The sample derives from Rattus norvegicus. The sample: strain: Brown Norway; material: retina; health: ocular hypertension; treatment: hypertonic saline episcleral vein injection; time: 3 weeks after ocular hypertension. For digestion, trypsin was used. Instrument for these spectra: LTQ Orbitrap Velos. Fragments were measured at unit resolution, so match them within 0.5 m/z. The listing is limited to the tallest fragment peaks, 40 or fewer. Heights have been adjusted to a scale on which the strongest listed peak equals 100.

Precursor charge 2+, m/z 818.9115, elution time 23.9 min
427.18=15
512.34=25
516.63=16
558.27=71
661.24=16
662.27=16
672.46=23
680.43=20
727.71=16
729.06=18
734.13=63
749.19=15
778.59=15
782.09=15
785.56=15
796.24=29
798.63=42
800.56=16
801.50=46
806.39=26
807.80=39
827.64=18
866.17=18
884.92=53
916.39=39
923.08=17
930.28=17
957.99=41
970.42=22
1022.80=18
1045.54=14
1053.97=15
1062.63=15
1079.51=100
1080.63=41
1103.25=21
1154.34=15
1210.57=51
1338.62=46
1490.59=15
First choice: GIKQMYMNLPQGEK
Conf.: 0.99
Molecular formula: C71H117N19O21S2
Calculated mass: 1635.8113 Da
Bond coverage: 7 of 13
Precursor neutral mass: 1635.808 Da
Ion assignments:
| m/z | ion |
|---|---|
| 427.18 | b4 |
| 558.27 | y5 or b5 |
| 734.13 | y12^2+ |
| 785.56 | y7 |
| 916.39 | y8 |
| 1079.51 | y9 |
| 1080.63 | y9 iso1 |
| 1210.57 | y10 |
| 1338.62 | y11 |
| 1490.59 | b13 |